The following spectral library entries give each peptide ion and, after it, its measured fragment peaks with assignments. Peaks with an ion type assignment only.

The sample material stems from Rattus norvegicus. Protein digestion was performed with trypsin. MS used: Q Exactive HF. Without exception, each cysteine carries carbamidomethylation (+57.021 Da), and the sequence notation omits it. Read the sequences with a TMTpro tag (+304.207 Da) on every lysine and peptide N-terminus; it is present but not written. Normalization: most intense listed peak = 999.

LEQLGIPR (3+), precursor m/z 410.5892
    112.087:22 <R-NH3 immonium>
    158.092:43 <y1-NH3>
    175.119:155 <y1>
    255.145:379 <y2-NH3>
    272.172:373 <y2>
    305.214:220 <tag ion>
    385.256:63 <y3>
    390.304:176 <a1>
    418.298:688 <b1>
    442.277:999 <y4>
    519.347:78 <a2>
    547.341:589 <b2>
    555.361:373 <y5>
    647.405:87 <a3>
    666.393:125 <y6-NH3>
    675.400:363 <b3>
    683.420:51 <y6>
    845.505:27 <b5>
Match confidence: confident, 99%

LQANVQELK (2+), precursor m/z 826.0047
    305.214:101 <tag ion>
    390.303:73 <a1>
    418.298:194 <b1>
    451.320:184 <y1>
    546.357:146 <b2>
    564.404:120 <y2>
    617.394:92 <b3>
    693.447:102 <y3>
    703.442:24 <a4>
    731.437:192 <b4>
    804.479:38 <y4-NH3>
    817.003:30 <prec-H2O(2+)>
    821.505:145 <y4>
    830.505:181 <b5>
    920.573:67 <y5>
    958.564:113 <b6>
    1034.617:88 <y6>
    1087.608:167 <b7>
    1105.654:89 <y7>
    1200.690:106 <b8>
    1216.687:28 <y8-NH3>
    1233.713:86 <y8>
    1651.004:999 <prec>
Match confidence: confident, 99%

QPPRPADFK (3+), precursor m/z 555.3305
    305.214:284 <tag ion>
    405.278:188 <a1>
    433.273:969 <b1>
    451.320:249 <y1>
    598.388:391 <y2>
    783.479:182 <b4>
    881.505:327 <y5>
    1066.596:645 <b7>
    1214.684:203 <y8-NH3>
    1231.718:271 <y8>
    1663.975:999 <prec>
Match confidence: confident, 99%